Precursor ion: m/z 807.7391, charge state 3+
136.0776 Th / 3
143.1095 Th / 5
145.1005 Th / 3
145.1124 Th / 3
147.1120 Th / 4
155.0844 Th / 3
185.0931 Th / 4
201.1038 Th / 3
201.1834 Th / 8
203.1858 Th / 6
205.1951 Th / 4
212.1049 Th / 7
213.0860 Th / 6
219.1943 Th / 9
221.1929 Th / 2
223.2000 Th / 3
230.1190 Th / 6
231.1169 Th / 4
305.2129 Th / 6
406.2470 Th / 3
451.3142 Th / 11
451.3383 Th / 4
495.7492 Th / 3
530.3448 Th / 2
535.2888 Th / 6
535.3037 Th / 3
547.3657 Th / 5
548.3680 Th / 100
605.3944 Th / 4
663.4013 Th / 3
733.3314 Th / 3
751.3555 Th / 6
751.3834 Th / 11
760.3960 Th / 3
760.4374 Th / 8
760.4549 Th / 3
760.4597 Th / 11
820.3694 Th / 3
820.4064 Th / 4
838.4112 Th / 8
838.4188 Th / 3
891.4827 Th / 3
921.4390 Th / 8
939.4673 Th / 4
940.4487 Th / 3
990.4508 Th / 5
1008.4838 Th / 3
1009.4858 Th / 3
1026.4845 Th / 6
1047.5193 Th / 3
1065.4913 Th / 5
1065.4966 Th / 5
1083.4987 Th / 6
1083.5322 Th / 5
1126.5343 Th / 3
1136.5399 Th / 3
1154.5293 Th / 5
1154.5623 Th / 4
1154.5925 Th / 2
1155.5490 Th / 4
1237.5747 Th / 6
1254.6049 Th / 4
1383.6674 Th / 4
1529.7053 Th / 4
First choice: (itraq8)-TESESTSGATQFMPDPK(itraq8)
Confidence: 0.99
PTMs: an iTRAQ 8-plex tag on the N-terminus and an iTRAQ 8-plex tag on K17
Calculated monoisotopic mass: 2420.1991 Da
Error: -1.5 ppm
Share of listed intensity explained: 53%
Backbone bonds with an ion: 14 of 16
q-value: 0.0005
Protein: MICOS complex subunit (APOOL, A0ABI7VTV2)
Taxon: Felis catus
Precursor neutral mass: 2420.195 Da
Order taken from the database: S3-E4, T10-Q11
Fragment annotation: 185.0931 -> internal PD-CO | 213.0860 -> internal PD | 305.2129 -> tag ion | 451.3142 -> y_1+ | 535.3037 -> b_2+ | 548.3680 -> y_2+ | 663.4013 -> y_3+ | 751.3834 -> b_4+ | 760.4549 -> y_4+ | 820.4064 -> b_5-H2O+ | 838.4112 -> b_5+ | 891.4827 -> y_5+ | 921.4390 -> b_6-H2O+ | 939.4673 -> b_6+ | 1008.4838 -> y_16++ | 1026.4845 -> b_7+ | 1065.4966 -> b_8-H2O+ | 1083.4987 -> b_8+ | 1136.5399 -> b_9-H2O+ | 1154.5623 -> b_9+ | 1237.5747 -> b_10-H2O+ | 1383.6674 -> b_11+

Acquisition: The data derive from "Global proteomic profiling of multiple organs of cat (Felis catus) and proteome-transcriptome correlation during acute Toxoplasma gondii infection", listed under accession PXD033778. This sample is of Felis catus origin. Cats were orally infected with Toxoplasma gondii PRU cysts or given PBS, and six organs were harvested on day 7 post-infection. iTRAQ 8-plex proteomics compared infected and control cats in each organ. Sample details: time: 7 days post-infection. Digestion of the proteins employed trypsin. The peptides were measured on TripleTOF 5600.